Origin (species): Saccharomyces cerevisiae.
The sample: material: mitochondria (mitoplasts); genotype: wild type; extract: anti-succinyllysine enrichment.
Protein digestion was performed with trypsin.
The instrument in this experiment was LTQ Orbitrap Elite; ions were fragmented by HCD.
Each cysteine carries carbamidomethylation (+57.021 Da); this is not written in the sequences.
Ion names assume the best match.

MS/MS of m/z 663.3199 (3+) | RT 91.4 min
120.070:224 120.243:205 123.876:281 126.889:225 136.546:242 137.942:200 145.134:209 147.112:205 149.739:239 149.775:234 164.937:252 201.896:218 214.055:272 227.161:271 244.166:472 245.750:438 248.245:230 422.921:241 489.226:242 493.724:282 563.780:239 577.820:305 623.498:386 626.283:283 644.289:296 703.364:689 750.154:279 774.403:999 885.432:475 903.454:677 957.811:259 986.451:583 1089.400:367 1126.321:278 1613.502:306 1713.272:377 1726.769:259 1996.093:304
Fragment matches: y1 +K 147.112; y2 +P 244.166; y7 703.364; y8 +A 774.403; y9 +E 903.454; b5 644.289; b8 +NLD 986.451; b8^2 493.724; y9-18 885.432; b5-18 626.283; b16-18 1726.769
Candidates, best first:
- NAETK[Succinyl]NLDVEATETGAPK (very likely)
Chemical formula: C82H134N22O35
Monoisotopic mass: 1986.9382 Da
Cleavages seen: 7 of 17
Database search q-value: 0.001
Organism: Saccharomyces cerevisiae
Measured neutral mass: 1986.938 Da